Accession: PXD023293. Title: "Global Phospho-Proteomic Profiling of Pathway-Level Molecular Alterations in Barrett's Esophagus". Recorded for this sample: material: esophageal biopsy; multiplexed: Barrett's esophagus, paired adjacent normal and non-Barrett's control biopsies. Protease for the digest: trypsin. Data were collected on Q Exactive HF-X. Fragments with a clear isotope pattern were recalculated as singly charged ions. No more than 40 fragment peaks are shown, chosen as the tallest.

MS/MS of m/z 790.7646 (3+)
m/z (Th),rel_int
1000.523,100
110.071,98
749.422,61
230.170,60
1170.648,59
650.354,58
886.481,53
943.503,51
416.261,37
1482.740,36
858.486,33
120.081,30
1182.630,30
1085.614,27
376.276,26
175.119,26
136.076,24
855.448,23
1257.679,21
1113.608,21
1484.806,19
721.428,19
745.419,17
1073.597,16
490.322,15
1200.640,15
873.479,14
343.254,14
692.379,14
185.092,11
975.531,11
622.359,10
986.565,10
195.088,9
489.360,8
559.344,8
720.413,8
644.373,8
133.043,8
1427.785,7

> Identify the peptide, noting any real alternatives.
{"[+229.1629]-IFC[+57.0215]VHGGLSPSIQTLDQIR": 0.99}

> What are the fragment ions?
175.119 [y1+]; 416.261 [y3+]; 644.373 [y5+]; 745.419 [y6+]; 873.479 [y7+]; 986.565 [y8+]; 1073.597 [y9+]; 1170.648 [y10+]; 1257.679 [y11+]; 1427.785 [y13+]; 1484.806 [y14+]; 343.254 [b1+]; 490.322 [b2+]; 650.354 [b3+]; 749.422 [b4+]; 886.481 [b5+]; 943.503 [b6+]; 1000.523 [b7+]; 1113.608 [b8+]; 1200.640 [b9+]; 1182.630 [b9-H2O+]; 855.448 [b14-NH3++]; 622.359 [a3+]; 721.428 [a4+]; 858.486 [a5+]; 1085.614 [a8+]; 185.092 [int(SP)]; 195.088 [int(HG)]; 110.071 [H immonium]; 120.081 [F immonium]; 133.043 [C(cam) immonium]; 230.170 [tag ion]